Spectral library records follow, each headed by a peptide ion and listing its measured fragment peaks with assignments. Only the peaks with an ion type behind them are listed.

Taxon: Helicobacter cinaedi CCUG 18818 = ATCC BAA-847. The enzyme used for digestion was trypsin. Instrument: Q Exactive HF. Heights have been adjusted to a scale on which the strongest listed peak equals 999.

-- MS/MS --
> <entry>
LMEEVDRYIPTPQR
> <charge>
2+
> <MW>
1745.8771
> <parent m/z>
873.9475
m/e	rel. int.	label
136.076	203	imm. Y
175.122	419	y1
217.137	194	a2
226.118	193	int. PQ
229.120	117	int. EV
383.201	357	y3-NH3
400.230	250	y3
501.282	114	y4
503.218	106	b4
515.794	999	y8++
581.311	108	y5-NH3
598.329	589	y5
622.848	184	y10++
687.363	303	y11++
711.421	168	y6
864.931	331	precursor-H2O++
1036.475	142	b8
1128.577	198	y9-NH3
1149.561	400	b9
1319.668	113	a11
1347.652	220	b11
1572.774	158	b13
Confidence: 99%

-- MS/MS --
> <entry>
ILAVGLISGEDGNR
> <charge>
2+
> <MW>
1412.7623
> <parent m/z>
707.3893
m/e	rel. int.	label
143.118	145	int. AV-CO
171.112	87	int. AV
173.129	28	int. IS-CO
175.119	102	y1
185.129	56	int. LA
199.180	459	a2
201.123	26	int. IS
227.175	695	b2
228.134	100	int. AVG
270.182	75	int. VGL
284.196	117	int. LAV
298.212	514	b3
341.219	150	int. LAVG
346.183	449	y3
369.286	53	a4
383.265	28	int. VGLI
397.279	40	b4
426.307	84	a5
454.302	156	b5
461.209	105	y4
539.392	45	a6
567.386	54	b6
647.273	251	y6
716.296	26	y7-H2O
717.280	36	y7-NH3
734.306	711	y7
847.390	592	y8
960.473	198	y9
999.487	37	y10-H2O
1017.496	999	y10
1116.565	319	y11
1187.602	412	y12
Confidence: 99%